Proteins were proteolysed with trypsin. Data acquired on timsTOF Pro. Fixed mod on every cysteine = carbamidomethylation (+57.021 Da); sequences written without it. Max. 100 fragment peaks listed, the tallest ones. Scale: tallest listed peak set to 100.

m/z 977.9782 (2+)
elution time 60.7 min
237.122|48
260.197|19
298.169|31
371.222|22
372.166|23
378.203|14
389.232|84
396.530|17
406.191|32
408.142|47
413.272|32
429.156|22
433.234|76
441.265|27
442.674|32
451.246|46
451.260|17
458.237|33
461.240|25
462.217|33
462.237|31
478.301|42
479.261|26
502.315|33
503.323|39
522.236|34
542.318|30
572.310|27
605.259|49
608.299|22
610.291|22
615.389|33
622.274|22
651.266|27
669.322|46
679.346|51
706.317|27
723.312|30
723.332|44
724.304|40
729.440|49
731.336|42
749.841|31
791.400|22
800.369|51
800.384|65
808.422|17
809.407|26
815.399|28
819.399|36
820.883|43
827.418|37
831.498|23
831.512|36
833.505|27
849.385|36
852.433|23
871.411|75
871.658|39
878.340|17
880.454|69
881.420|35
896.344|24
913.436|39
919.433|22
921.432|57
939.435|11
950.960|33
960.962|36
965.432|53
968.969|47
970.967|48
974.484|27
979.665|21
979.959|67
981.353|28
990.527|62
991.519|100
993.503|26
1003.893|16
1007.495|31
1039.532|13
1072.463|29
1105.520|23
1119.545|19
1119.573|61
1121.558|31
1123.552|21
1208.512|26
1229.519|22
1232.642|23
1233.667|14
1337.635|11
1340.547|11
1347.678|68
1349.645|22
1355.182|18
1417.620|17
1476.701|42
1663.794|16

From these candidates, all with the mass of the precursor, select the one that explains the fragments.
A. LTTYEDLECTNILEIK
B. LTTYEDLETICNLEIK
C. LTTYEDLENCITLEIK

LTTYEDLECTNILEIK, candidate A. Tally of matched b and y ions: 14 for A, 12 for B and 12 for C.

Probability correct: 0.99
Fragment assignments:
389.232: y3
1347.678: y11
990.527: y8
1119.573: y9
921.432: y15 2+
965.432: b8
729.440: y6
968.969: precursor-H2O 2+
1476.701: y12
502.315: y4
615.389: y5
298.169: b3-H2O
723.312: b6
1208.512: b10-H2O
461.240: b4-H2O
1232.642: y10
371.222: y3-H2O
608.299: b5
260.197: y2
1340.547: b11